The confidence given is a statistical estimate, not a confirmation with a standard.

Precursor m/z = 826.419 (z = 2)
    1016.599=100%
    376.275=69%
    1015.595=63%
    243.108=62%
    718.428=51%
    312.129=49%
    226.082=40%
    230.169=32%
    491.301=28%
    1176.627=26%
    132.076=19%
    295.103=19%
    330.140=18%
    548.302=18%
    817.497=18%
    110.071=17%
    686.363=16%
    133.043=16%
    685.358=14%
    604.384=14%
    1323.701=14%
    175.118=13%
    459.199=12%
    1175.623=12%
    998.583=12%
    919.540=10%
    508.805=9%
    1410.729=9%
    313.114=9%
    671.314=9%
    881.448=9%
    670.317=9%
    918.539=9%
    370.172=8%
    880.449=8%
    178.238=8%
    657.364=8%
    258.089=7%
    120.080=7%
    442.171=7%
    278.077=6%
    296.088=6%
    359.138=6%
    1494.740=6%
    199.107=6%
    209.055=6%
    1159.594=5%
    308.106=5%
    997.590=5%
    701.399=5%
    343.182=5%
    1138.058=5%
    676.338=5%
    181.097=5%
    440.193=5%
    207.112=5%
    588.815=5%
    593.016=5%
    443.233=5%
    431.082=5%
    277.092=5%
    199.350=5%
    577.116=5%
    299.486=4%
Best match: NQSFC(+57.02)PTVNLDK(+229.16) (99%)
PTMs: carbamidomethylation on C5 and a TMT 6/10/11-plex tag on K12; Calculated monoisotopic mass: 1650.8238 Da; Share of listed intensity explained: 56%; Backbone bonds with an ion: 10 of 11; Residues the ladder does not order: N1-Q2
What each peak is: F immonium at 120.080 | C(cam) immonium at 133.043 | int. PT-H2O at 181.097 | int. PT at 199.107 | b2-NH3 at 226.082 | whole tag at 230.169 | b2 at 243.108 | int. C(+57.02)P at 258.089 | int. FC(+57.02) at 308.106 | b3-H2O at 312.129 | b3-NH3 at 313.114 | b3 at 330.140 | int. C(+57.02)PT at 359.138 | y1 at 376.275 | b4-H2O at 459.199 | y2 at 491.301 | y3 at 604.384 | y4-NH3 at 701.399 | y4 at 718.428 | y5 at 817.497 | y6 at 918.539 | y6 iso1 at 919.540 | y7-H2O at 997.590 | y7 at 1015.595 | y8 at 1175.623

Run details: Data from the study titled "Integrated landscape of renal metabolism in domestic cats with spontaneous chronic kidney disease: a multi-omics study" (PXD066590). Origin (species): Felis catus. Sample details: material: kidney cortex. Enzymatic digestion was performed using trypsin. Spectra from Orbitrap Fusion Lumos.